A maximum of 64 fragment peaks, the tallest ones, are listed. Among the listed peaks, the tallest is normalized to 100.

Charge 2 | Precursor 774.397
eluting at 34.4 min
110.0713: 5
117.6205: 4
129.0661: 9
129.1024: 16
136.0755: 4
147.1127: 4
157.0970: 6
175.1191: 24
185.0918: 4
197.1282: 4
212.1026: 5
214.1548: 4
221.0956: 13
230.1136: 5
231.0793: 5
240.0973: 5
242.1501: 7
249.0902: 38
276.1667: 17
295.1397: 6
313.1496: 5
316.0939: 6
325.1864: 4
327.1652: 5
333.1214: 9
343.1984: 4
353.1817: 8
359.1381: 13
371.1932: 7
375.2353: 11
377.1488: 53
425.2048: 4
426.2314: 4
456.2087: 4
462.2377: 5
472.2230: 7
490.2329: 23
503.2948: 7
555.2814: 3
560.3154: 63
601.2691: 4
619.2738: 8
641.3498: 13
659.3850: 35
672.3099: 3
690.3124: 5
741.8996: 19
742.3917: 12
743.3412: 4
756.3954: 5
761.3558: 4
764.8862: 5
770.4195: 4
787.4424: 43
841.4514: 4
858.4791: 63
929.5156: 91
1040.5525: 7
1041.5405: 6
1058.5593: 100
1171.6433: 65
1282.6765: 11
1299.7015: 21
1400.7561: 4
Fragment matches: 175.12: y1 +R, 276.17: y2 +T, 375.24: y3 +V, 503.29: y4 +Q, 560.32: y5 +G, 659.39: y6 +V, 787.44: y7 +Q, 858.48: y8 +A, 929.52: y9 +A, 1058.56: y10 +E, 1171.64: y11 +L, 1299.70: y12 +Q, 1400.76: y13 +T, 249.09: b2 +M(ox)T, 377.15: b3 +Q, 490.23: b4 +L, 619.27: b5 +E, 690.31: b6 +A, 761.36: b7 +A, 770.42: y7-NH3, 841.45: y8-NH3, 1040.55: y10-H2O, 1041.54: y10-NH3, 1282.68: y12-NH3, 641.35: y12-H2O++, 185.09: b2-CH4SO, 231.08: b2-H2O, 313.15: b3-CH4SO, 359.14: b3-H2O, 426.23: b4-CH4SO, 472.22: b4-H2O, 555.28: b5-CH4SO, 601.27: b5-H2O, 743.34: b7-H2O, 221.10: a2, 462.24: a4, 742.39: parent-CH4SO++, 129.10: int(VG-CO), 157.10: int(VG), 212.10: int(TQ-H2O), 214.15: int(QL-CO), 230.11: int(TQ), 242.15: int(QL), 325.19: int(TQL-H2O), 343.20: int(TQL), 353.18: int(QLE-H2O), 371.19: int(QLE)
Proposed sequence: M(ox)TQLEAAQVGQVTR - very high
Modified residues: oxidation on M1; Theoretical neutral mass: 1546.7773 Da; Bond coverage: 13 of 13; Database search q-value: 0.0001; Observed mass: 1546.779 Da; Order taken from the database: none

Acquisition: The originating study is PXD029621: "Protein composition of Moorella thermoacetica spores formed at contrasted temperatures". Organism of origin: Moorella thermoacetica ATCC 39073. Conditions of this sample: strain: ATCC 39073; material: spores; treatment: sporulation at 55 °C; medium: meat liver agar; extract: total spore protein extract. Digested with trypsin. Acquired on Exactive Plus with HCD.